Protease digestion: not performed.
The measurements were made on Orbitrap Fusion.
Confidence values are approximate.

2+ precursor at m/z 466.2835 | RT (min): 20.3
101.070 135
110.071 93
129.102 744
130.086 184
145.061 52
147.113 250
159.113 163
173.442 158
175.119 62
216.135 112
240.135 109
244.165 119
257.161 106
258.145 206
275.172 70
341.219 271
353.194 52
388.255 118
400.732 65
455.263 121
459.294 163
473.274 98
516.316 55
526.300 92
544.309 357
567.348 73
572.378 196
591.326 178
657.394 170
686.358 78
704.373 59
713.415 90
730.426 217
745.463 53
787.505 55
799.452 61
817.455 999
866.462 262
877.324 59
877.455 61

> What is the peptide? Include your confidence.
GSSKIAIQK
Probability: 99%
Lower-ranked matches: none found

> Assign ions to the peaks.
immonium Q (101.07), y1-H2O (129.10), y1-NH3 (130.09), b2 (145.06), y1 (147.11), y2-H2O (257.16), y2-NH3 (258.15), y2 (275.17), y3 (388.26), b5-H2O (455.26), y4 (459.29), b5 (473.27), a6 (516.32), b6-H2O (526.30), b6 (544.31), y5 (572.38), b7 (657.39), y7 (787.51)

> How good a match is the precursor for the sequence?
Taking 466.2822 as the calculated m/z, the error equals +2.8 ppm.

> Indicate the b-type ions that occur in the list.
b2, b5, b6 and b7.